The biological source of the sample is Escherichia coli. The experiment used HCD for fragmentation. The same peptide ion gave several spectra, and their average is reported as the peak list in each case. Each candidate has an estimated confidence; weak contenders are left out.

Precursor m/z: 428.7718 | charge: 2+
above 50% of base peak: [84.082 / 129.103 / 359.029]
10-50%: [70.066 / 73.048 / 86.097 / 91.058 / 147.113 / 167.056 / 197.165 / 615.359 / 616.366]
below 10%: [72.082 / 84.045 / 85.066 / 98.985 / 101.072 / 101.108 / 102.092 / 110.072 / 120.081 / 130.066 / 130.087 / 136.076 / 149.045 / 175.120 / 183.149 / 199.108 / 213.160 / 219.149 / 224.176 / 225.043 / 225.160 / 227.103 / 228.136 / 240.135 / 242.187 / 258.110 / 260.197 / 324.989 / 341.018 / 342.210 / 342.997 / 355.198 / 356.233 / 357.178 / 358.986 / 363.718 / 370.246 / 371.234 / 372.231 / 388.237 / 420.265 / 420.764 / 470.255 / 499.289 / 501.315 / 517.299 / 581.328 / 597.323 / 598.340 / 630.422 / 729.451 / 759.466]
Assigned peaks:
175.12	y1 +R
501.32	y4 +IVN
615.36	y5 +N
372.23	y6 2+ +K
242.19	b2 +LK
356.23	b3 +N
363.72	y6-NH3 2+
224.18	b2-H2O
225.16	b2-NH3
72.08	V immonium
84.08	K-NH3 immonium
86.10	L/I immonium
101.11	K immonium
Assignment: LKNIVNR
Probability: 90%
Could also be: none
Modified residues: none
Theoretical neutral mass: 855.5290 Da
Matched intensity: 26%
Bonds covered: 4 of 6
Source protein: Putative Lon protease homolog (ycbZ, P75867)
Protein positions: 171-177
Protein's organism: Escherichia coli
Residues the ladder does not order: I4-N6